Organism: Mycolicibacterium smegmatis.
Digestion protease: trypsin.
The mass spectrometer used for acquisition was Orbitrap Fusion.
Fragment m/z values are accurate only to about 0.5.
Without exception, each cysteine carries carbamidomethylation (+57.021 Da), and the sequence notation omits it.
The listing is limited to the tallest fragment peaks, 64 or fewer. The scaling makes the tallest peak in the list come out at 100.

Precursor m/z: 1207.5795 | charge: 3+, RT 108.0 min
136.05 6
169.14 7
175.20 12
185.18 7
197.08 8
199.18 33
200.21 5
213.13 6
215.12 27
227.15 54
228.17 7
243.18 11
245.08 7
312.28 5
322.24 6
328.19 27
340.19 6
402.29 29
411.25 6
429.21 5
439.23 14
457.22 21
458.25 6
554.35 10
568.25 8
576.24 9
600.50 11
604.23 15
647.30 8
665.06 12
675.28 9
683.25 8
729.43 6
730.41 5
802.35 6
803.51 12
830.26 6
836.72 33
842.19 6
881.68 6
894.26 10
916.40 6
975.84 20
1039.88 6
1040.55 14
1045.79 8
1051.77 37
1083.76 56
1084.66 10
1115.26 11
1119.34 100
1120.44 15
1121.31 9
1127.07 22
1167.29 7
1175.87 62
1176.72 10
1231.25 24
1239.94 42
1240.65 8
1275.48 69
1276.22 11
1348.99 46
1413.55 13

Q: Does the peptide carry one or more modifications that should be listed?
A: None to report.

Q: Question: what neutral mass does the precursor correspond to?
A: By the relation M = (m/z − 1.00728) × 3, M is 3619.717 Da.

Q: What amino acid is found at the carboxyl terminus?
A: Arginine, written R.

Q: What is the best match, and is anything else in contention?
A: {"ELPEPDDEFAQLASEYDTIEELRNSLVDQVR": "99%"}

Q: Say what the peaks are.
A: 136.05 -> immonium Y; 175.20 -> y1; 215.12 -> a2; 243.18 -> b2; 312.28 -> a3; 322.24 -> b3-H2O; 340.19 -> b3; 402.29 -> y3; 600.50 -> y10++; 665.06 -> y11++; 729.43 -> y6; 836.72 -> b15++ or y14++; 894.26 -> y15++; 975.84 -> y16++ or b17++; 1039.88 -> y17++; 1051.77 -> y27+++; 1083.76 -> y18++; 1119.34 -> y19++; 1127.07 -> y29+++; 1175.87 -> y20++; 1239.94 -> y21++; 1275.48 -> y22++; 1348.99 -> y23++; 1413.55 -> y24++

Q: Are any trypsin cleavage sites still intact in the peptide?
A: No cut occurred after R23, so the count is 1.

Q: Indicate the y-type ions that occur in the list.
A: y1, y3, y6, y10, y11, y15, y17, y18, y19, y20, y21, y22, y23, y24, y27 and y29.

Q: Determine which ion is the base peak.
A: The signal at m/z 1119.34 is annotated y19++: the last 19 residues (ASEYDTIEELRNSLVDQVR), charge 2+.

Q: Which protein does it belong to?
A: Trigger factor (tig, A0R199), residues 241 to 271.